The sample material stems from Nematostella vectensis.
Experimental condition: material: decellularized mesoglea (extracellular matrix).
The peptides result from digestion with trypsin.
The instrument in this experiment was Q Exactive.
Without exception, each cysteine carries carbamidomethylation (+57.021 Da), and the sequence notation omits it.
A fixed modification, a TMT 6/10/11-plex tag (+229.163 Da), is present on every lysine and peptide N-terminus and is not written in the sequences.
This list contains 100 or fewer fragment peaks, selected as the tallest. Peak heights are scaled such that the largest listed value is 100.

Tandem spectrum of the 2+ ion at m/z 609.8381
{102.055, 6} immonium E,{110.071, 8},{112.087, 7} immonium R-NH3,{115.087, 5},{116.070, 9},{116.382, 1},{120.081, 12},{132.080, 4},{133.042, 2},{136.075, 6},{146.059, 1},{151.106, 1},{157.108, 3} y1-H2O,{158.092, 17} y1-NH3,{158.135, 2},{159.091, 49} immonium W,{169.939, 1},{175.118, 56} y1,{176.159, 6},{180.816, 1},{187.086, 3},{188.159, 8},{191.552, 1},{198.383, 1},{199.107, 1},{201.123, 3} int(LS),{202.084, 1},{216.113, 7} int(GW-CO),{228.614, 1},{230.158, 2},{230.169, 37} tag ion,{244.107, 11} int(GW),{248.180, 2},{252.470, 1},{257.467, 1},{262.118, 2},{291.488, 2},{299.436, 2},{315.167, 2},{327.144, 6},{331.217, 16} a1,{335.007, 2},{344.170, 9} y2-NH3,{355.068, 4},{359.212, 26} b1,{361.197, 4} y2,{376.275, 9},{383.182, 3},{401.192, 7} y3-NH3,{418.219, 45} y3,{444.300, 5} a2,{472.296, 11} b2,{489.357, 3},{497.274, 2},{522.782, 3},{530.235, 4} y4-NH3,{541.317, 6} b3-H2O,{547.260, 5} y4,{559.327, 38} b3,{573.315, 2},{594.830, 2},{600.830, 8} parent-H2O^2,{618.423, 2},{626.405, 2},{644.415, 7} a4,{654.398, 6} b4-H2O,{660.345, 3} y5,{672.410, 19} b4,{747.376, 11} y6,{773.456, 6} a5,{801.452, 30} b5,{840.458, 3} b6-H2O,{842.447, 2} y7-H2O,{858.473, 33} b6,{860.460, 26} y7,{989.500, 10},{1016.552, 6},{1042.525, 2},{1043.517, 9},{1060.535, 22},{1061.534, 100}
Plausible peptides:
- ELSIEGWR	0.99
Monoisotopic mass: 1217.6607 Da | Bonds covered: 7 of 7 | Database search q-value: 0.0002 | Source protein: mitogen-activated protein kinase (NEMVEDRAFT_v1g180219, A7RNM4) | Residues: 338-345